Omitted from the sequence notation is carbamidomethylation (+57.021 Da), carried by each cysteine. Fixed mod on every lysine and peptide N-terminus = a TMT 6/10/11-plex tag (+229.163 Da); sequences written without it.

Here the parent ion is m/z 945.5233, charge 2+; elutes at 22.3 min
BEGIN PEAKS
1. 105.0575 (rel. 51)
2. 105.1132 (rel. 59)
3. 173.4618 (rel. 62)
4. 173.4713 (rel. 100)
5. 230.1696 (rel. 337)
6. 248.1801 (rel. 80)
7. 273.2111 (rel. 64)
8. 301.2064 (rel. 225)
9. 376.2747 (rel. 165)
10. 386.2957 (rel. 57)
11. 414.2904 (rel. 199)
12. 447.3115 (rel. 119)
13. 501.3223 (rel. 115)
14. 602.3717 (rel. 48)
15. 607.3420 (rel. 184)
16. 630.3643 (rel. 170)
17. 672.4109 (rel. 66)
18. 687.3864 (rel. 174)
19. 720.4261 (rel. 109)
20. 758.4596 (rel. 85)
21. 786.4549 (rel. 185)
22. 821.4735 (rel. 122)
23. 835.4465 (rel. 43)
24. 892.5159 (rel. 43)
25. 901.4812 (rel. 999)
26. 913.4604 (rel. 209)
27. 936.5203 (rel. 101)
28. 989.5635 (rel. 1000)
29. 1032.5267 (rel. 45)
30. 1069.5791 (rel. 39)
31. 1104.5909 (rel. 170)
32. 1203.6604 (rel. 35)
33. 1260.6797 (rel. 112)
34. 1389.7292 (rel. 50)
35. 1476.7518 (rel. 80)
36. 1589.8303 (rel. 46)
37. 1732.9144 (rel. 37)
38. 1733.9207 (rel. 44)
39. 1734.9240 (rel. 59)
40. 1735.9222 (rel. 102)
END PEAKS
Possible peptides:
1. ALSEGVDPATLCAK (prob. 99%)
Mods: only the fixed ones; Formula: C76[13C]8H142N18[15N]2O26S; Monoisotopic mass: 1889.0334 Da; Mass error: -0.7 ppm; Backbone bonds with an ion: 13 of 13; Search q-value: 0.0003; Order not fixed by the main ion series: none
Marked peaks: 230.1696 -> whole tag, 273.2111 -> a1, 301.2064 -> b1, 376.2747 -> y1, 386.2957 -> a2, 414.2904 -> b2, 447.3115 -> y2, 501.3223 -> b3, 602.3717 -> a4, 607.3420 -> y3, 630.3643 -> b4, 687.3864 -> b5, 720.4261 -> y4, 758.4596 -> a6, 786.4549 -> b6, 821.4735 -> y5, 892.5159 -> y6, 901.4812 -> b7, 936.5203 -> precursor-H2O 2+, 989.5635 -> y7, 1069.5791 -> b9, 1104.5909 -> y8, 1203.6604 -> y9, 1260.6797 -> y10, 1389.7292 -> y11, 1476.7518 -> y12, 1589.8303 -> y13

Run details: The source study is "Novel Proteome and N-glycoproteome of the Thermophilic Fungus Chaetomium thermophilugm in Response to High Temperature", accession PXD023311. Species: Thermochaetoides thermophila. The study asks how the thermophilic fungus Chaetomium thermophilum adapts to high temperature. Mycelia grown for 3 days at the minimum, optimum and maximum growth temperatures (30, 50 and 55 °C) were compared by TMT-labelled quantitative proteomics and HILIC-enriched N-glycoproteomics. The proteins had been digested by trypsin. Data were collected with HCD fragmentation on Q Exactive Plus.